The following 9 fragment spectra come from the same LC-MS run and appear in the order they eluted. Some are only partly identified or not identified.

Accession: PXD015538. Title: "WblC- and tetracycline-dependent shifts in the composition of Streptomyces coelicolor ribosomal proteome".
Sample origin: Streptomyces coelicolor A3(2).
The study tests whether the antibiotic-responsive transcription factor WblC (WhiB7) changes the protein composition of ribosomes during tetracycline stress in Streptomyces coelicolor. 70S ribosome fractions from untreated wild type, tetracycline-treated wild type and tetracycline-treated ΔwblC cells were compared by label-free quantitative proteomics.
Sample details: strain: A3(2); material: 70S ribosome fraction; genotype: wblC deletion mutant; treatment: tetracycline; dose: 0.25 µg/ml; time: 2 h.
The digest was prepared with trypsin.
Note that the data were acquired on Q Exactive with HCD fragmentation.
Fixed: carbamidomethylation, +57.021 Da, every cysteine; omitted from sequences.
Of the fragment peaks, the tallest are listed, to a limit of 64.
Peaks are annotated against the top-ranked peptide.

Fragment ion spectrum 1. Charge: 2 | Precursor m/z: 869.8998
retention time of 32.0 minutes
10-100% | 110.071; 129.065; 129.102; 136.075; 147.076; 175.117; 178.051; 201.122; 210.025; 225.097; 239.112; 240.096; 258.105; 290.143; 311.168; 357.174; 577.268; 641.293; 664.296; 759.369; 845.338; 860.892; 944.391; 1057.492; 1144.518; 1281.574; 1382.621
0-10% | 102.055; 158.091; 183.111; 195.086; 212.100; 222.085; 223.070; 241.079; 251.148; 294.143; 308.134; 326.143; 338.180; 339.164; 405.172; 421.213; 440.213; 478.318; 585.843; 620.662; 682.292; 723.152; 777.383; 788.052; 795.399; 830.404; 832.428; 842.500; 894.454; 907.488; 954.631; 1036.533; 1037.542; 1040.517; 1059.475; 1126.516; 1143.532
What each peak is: 102.055 [a1] | 110.071 [Imm-H] | 136.075 [Imm-Y] | 158.091 [y1-NH3] | 175.117 [y1] | 183.111 [internal VT-H2O] | 201.122 [internal VT] | 225.097 [internal HS] | 239.112 [internal TH] | 240.096 [b2-H2O] | 241.079 [b2-NH3] | 258.105 [b2] | 290.143 [y2] | 308.134 [internal THS-H2O] | 326.143 [internal THS] | 338.180 [internal VTH] | 339.164 [b3-H2O] | 357.174 [b3] | 405.172 [y3] | 440.213 [b4-H2O] | 577.268 [b5-H2O] | 641.293 [y10^2+] | 664.296 [b6-H2O] | 777.383 [b7-H2O] | 795.399 [b7] | 845.338 [y6] | 860.892 [prec-H2O^2+] | 894.454 [b8] | 944.391 [y7] | 1057.492 [y8] | 1126.516 [y9-H2O] | 1144.518 [y9] | 1281.574 [y10] | 1382.621 [y11]
Peptide matches:
  EQVTHSLVYNYN[+0.9840]DR 98%
PTMs: deamidation on N12
Error: -6.2 ppm
Measured neutral mass: 1737.785 Da
Order not fixed by the main ion series: E1-Q2, Y9-Y11

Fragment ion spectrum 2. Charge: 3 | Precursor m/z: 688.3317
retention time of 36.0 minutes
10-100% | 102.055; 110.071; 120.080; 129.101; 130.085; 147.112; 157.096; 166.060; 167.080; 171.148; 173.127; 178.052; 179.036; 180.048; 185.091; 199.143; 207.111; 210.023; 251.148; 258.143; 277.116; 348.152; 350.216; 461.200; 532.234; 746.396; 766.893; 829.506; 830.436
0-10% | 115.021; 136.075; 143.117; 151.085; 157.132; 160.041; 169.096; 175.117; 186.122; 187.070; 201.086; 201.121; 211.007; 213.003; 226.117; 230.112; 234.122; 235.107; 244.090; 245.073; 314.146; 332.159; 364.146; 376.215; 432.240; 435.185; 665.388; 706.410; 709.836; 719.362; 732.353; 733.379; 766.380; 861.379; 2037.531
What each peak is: 102.055 [Imm-E] | 120.080 [Imm-F] | 129.101 [y1-H2O] | 130.085 [y1-NH3] | 147.112 [y1] | 157.096 [a2] | 167.080 [b2-H2O] | 185.091 [b2] | 244.090 [internal GGE] | 258.143 [y2-NH3] | 314.146 [b3-H2O] | 332.159 [b3] | 348.152 [internal FEA] | 364.146 [internal SFE] | 376.215 [y3] | 435.185 [internal SFEA] | 461.200 [b4] | 532.234 [b5] | 709.836 [y14^2+] | 746.396 [y7] | 766.380 [y15^2+]
Peptide matches:
  PSFEAIGGEDEGKGEAITQK 90%
PTMs: none
Error: -5.9 ppm
Measured neutral mass: 2061.973 Da
Order not fixed by the main ion series: P1-S2, G7-K13, G14-I17, T18-Q19

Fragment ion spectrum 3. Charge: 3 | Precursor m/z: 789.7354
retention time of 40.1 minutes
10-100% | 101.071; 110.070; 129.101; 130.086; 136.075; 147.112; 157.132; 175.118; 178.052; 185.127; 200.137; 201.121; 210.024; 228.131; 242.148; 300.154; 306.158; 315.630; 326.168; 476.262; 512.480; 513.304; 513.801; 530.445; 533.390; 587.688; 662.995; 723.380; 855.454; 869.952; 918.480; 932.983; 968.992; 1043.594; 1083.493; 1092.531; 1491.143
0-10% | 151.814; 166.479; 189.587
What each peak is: 101.071 [Imm-Q] | 110.070 [Imm-H] | 157.132 [a2] | 175.118 [y1] | 185.127 [b2] | 300.154 [b3] | 306.158 [y2] | 326.168 [internal PEV] | 918.480 [y8] | 932.983 [y17^2+]
Peptide matches:
  ALDMAGAPEVHKLDKAGQVEMR as its M+1 isotope 90%
PTMs: none
Measured neutral mass: 2366.184 Da (M+1 peak)
Order not fixed by the main ion series: A1-L2, M4-A5, G6-D14, K15-E20

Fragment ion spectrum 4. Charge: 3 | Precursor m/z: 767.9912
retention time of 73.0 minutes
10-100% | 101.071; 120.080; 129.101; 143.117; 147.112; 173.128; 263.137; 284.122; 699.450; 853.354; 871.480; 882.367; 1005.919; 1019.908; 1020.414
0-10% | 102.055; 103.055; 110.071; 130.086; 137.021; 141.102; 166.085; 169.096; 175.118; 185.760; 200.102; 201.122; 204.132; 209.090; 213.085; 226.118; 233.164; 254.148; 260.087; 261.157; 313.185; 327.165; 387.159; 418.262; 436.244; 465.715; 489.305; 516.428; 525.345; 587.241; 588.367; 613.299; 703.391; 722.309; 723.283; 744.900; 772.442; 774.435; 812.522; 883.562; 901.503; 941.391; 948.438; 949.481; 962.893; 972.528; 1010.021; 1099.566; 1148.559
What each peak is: 101.071 [Imm-Q] | 102.055 [Imm-E] | 120.080 [Imm-F] | 166.085 [y1] | 263.137 [y2] | 387.159 [b3] | 587.241 [b5] | 722.309 [b12^2+] | 853.354 [b14^2+] | 1019.908 [b17^2+] | 1020.414 [b17^2+ iso1]
Peptide matches:
  DRDAERDEAQQEFDGFEPF as its M+1 isotope 80%
Measured neutral mass: 2300.952 Da (M+1 peak)

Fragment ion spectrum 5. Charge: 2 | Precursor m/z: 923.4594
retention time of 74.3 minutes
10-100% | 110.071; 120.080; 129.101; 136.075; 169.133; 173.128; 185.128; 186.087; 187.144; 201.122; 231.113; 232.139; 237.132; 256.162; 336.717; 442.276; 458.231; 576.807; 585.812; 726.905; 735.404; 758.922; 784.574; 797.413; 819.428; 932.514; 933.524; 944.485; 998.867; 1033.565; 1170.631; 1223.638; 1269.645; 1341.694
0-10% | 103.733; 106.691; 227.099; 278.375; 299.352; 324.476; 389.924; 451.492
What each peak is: 120.080 [Imm-F] | 186.087 [b2] | 232.139 [y2] | 458.231 [y4] | 797.413 [y7] | 944.485 [y8] | 1269.645 [y11]
Peptide matches:
  ANFTAAPVEFPELPEGR as its M+1 isotope 85%
PTMs: none
Measured neutral mass: 1844.904 Da (M+1 peak)
Order not fixed by the main ion series: A1-N2, F3-A6, P7-E9, P11-L13, P14-E15, G16-R17

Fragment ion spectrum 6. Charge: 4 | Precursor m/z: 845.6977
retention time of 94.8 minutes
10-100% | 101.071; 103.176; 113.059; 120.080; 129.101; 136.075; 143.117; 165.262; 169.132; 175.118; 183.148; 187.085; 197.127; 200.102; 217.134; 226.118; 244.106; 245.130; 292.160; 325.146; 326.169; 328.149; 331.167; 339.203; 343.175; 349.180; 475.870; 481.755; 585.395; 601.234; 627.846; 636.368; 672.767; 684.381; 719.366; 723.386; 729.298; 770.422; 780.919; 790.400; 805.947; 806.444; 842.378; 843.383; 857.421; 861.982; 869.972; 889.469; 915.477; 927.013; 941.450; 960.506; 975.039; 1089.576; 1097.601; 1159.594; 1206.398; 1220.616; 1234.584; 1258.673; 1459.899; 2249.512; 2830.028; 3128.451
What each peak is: 101.071 [Imm-Q] | 120.080 [Imm-F] | 175.118 [y1] | 217.134 [a2] | 245.130 [b2] | 328.149 [internal TEP] | 339.203 [internal PIQ] | 627.846 [y12^2+] | 684.381 [y13^2+] | 770.422 [y15^2+] | 805.947 [y16^2+] | 806.444 [y16^2+ iso1] | 857.421 [b9] | 869.972 [y17^2+] | 960.506 [y28^3+] | 975.039 [y19^2+]
Peptide matches:
  MLAALGDQGVTEPFPIQAATLPNSLAGRDVLGR as its M+1 isotope 90%
PTMs: none
Measured neutral mass: 3378.762 Da (M+1 peak)
Order not fixed by the main ion series: M1-L2, A3-L5, G6-G9, V10-F14, P15-I16, A19-T20, P22-G32

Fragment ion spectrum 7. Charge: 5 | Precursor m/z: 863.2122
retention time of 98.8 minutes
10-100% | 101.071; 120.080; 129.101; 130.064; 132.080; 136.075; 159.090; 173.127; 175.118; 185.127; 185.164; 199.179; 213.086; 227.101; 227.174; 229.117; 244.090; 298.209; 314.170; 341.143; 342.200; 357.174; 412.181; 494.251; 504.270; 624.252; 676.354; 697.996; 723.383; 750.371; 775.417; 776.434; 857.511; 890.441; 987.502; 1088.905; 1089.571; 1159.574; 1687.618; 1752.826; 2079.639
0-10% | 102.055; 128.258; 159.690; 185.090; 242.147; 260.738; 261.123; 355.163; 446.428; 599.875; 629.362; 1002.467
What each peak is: 101.071 [Imm-Q] | 102.055 [Imm-E] | 120.080 [Imm-F] | 159.090 [Imm-W] | 175.118 [y1] | 185.090 [internal PD-CO] | 185.127 [internal LA] | 199.179 [internal LL-CO] | 213.086 [internal PD] | 227.101 [internal PE] | 227.174 [internal LL] | 229.117 [internal DL] | 242.147 [b2] | 244.090 [internal QD] | 298.209 [internal LLA] | 341.143 [internal PEN] | 342.200 [internal DLL] | 357.174 [b3] | 412.181 [internal PENA] | 494.251 [y9^2+] | 504.270 [y4] | 624.252 [internal PDPENA] | 676.354 [y6] | 750.371 [y14^2+] | 775.417 [y7] | 890.441 [y8] | 987.502 [y9] | 1159.574 [y11]
Peptide matches:
  LQDLLAPEGAFEPEVHSGFEFWVPDPENATPDVTASLER as its M+2 isotope 85%
PTMs: none
Measured neutral mass: 4311.025 Da (M+2 peak)
Order not fixed by the main ion series: L1-Q2, L4-D25, P26-N28, A29-T30, T34-A35, S36-E38

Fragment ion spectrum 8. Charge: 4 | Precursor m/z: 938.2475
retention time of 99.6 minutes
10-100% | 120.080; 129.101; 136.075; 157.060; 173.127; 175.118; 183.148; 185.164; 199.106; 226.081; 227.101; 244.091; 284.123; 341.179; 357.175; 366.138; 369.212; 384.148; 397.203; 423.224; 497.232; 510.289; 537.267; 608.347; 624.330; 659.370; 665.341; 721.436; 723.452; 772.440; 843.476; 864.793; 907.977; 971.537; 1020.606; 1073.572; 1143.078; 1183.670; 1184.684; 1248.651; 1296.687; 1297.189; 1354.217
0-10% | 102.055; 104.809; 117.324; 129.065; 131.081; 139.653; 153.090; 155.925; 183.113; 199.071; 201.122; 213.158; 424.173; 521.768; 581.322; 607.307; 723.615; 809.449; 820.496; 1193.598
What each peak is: 102.055 [Imm-E] | 136.075 [Imm-Y] | 157.060 [b2-H2O] | 175.118 [y1] | 244.091 [b3-H2O] | 284.123 [internal PEG] | 357.175 [b4-H2O] | 369.212 [internal ISAP] | 397.203 [internal PEGI] | 510.289 [internal PEGII] | 608.347 [y5] | 624.330 [internal PEGIIN] | 665.341 [internal PPIDEL] | 721.436 [y6] | 820.496 [y7] | 864.793 [y23^3+] | 907.977 [y16^2+] | 1020.606 [y9] | 1183.670 [y10] | 1296.687 [y23^2+] | 1297.189 [y23^2+ iso1]
Peptide matches:
  SSSISAPEGIINPPIDELLEATDSKYSLVIYAAKR as its M+2 isotope 85%
  SSSISAPEGIIN[+0.9840]PPIDELLEATDSKYSLVIYAAKR as its M+1 isotope 5%
A deamidated peptide is hard to tell from a heavier isotope of the unmodified one.
PTMs: none
Measured neutral mass: 3748.961 Da (M+2 peak)
Order not fixed by the main ion series: S1-N12, P13-L19, E20-K25, S27-L28, Y31-K34

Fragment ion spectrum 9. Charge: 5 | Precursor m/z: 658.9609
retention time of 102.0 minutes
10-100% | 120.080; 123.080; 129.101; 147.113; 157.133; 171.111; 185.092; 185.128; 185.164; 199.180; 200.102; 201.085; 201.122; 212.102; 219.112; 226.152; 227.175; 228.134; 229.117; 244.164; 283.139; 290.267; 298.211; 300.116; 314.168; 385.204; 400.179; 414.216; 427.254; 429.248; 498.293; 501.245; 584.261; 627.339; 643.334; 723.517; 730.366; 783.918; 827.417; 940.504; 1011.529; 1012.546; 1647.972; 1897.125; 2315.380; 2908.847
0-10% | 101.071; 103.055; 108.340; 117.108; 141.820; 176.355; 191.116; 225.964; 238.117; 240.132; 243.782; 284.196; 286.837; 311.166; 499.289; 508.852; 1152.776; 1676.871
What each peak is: 101.071 [Imm-Q] | 120.080 [Imm-F] | 129.101 [y1-H2O] | 147.113 [y1] | 199.180 [a2] | 226.152 [y2-H2O] | 227.175 [b2] | 244.164 [y2] | 283.139 [internal PNA] | 284.196 [internal LAV] | 298.211 [b3] | 300.116 [internal PSD] | 314.168 [internal LAE] | 385.204 [internal AELA] | 400.179 [internal AVND] | 414.216 [y8^2+] | 427.254 [b4] | 429.248 [y4] | 501.245 [internal PNAFA] | 584.261 [internal PSDVNA] | 643.334 [y6] | 730.366 [y7] | 783.918 [y15^2+] | 827.417 [y8] | 940.504 [y9] | 1011.529 [y10]
Peptide matches:
  ILAELAVNDPNAFAALVEVAQKALPSDVNAPK as its M+2 isotope 85%
PTMs: none
Measured neutral mass: 3289.768 Da (M+2 peak)
Order not fixed by the main ion series: L5-V17, E18-K22, D27-V28, N29-A30